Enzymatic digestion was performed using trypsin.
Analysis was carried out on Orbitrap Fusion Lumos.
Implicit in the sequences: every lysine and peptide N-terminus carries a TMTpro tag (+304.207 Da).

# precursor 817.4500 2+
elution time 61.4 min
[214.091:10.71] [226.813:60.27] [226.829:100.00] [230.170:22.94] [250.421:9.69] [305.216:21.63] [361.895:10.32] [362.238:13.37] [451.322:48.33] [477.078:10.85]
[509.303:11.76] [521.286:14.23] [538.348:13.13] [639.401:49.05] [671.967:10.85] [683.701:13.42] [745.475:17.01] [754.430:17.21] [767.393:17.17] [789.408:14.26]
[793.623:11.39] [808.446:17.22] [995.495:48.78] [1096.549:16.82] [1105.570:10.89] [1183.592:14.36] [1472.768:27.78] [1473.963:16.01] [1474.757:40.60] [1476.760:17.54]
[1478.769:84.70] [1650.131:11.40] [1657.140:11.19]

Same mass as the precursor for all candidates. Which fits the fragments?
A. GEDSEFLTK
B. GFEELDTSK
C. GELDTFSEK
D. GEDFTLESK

Answer: B
Per candidate, the matched b and y ions number 3 for A, 10 for B, 3 for C and 5 for D.

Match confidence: 99%
Fragment annotation: 305.22 intact tag; 362.24 b1; 451.32 y1; 509.30 b2; 538.35 y2; 639.40 y3; 754.43 y4; 767.39 b4; 808.45 p-H2O^2+; 995.50 b6; 1096.55 b7; 1183.59 b8